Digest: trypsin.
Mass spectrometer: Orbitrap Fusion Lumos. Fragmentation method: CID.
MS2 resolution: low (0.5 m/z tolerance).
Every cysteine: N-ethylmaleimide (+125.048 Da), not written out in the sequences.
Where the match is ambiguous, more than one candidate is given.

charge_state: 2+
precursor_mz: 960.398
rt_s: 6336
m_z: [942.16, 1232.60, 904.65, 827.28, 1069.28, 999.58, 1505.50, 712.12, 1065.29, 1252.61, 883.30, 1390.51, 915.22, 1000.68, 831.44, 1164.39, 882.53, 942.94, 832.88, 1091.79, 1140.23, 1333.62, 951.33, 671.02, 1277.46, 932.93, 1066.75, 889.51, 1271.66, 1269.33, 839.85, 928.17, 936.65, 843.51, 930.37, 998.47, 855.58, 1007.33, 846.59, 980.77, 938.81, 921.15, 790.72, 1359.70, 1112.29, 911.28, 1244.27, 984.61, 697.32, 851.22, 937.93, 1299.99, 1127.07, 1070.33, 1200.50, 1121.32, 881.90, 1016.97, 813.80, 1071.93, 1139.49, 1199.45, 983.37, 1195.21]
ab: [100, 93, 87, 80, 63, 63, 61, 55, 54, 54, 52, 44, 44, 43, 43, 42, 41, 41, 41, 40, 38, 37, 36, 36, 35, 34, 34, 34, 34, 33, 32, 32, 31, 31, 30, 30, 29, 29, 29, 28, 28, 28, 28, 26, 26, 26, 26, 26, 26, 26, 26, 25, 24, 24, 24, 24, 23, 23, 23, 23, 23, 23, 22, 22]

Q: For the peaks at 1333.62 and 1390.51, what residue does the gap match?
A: A residue mass of 57.02, that of glycine (G), matches the observed gap of 56.89.

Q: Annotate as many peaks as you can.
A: 712.12 (y5), 827.28 (y6), 1069.28 (y8), 1232.60 (y9), 1333.62 (y10), 1390.51 (y11), 1505.50 (y12), 851.22 (b6), 951.33 (prec-H2O++), 1070.33 (y8 13C)

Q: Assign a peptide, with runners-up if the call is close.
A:
* WCDGTYLEDQDFFR (confident, 99%)

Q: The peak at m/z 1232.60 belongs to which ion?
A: m/z 1232.60 corresponds to y9, i.e. the last 9 residues (YLEDQDFFR), charge 1+.

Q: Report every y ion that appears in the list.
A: y5, y6, y8, y9, y10, y11 and y12.